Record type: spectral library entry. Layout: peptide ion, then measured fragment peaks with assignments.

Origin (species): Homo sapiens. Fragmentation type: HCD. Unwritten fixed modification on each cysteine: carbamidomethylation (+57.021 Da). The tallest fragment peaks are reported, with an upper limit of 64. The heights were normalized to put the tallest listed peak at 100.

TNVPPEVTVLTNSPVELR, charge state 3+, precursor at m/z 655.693
136.075 17
143.117 7
147.076 6
147.112 5
155.081 7
159.091 4
171.076 6
173.128 5 internal VT-CO
175.119 7 y(1)
177.102 6
185.165 4 internal VL-CO
197.128 6 internal VP
199.071 4 b(2)-NH3
199.180 4
201.123 12 internal VT
213.160 5 internal VL
215.139 12 internal LT
216.098 100 b(2)
227.102 12 internal PE
227.176 4
228.135 7
229.118 6 internal EV
244.129 49
270.144 4
287.172 4 a(3)
288.203 14 y(2)
290.186 14
307.187 11 y(5)++
315.165 17 b(3)
318.181 5
324.156 12 internal PPE
326.172 5 internal PEV
368.197 5
423.223 15 internal VPPE
428.251 7 internal VLTN
473.770 13
506.262 15
524.276 7
565.302 4
566.314 6
583.323 5
605.327 6
613.367 37 y(5)
623.340 16 internal PPEVTV
679.376 4
700.396 22 y(6)
736.424 6
802.339 16
814.439 34 y(7)
816.946 15 y(15)-H2O++
817.444 17 y(15)-NH3++
820.422 14 b(8)-H2O
825.959 33 y(15)++
838.421 7 b(8)
849.473 7
898.459 5 y(8)-NH3
915.490 45 y(8)
946.534 25
966.504 7
992.563 7
1028.574 26 y(9)
1109.643 5 y(10)-H2O
1127.648 5 y(10)
1553.853 4 y(14)
How sure: 0.99